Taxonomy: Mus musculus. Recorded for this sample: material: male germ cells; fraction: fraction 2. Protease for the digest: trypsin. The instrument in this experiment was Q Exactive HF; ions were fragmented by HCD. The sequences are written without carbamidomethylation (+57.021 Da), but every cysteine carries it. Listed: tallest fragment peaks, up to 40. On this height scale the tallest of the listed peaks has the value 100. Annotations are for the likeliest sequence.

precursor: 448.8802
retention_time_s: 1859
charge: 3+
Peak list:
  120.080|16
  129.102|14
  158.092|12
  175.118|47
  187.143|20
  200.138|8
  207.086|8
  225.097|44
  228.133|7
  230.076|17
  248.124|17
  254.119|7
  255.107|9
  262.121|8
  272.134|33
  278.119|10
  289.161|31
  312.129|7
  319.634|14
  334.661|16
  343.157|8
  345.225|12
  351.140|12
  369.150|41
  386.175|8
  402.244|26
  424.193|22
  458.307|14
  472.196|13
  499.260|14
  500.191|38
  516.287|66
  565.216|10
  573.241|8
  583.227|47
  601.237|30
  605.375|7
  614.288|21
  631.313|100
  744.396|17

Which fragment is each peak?
158.092 is y1-NH3; 175.118 is y1; 200.138 is int(NI-CO); 207.086 is b2-H2O; 225.097 is b2; 228.133 is int(NI); 230.076 is int(DN); 272.134 is y2-NH3; 289.161 is y2; 312.129 is b3; 343.157 is int(LDN); 351.140 is b4-H2O; 369.150 is b4; 402.244 is y3; 472.196 is b9^2; 499.260 is y4-NH3; 500.191 is b5; 516.287 is y4; 573.241 is a6; 583.227 is b6-H2O; 601.237 is b6; 614.288 is y5-NH3; 631.313 is y5; 744.396 is y6

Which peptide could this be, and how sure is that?
HSSGMTLDNINR (99%)

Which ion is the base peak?
That peak, m/z 631.313, is y5: the last 5 residues (DNINR), charge 1+.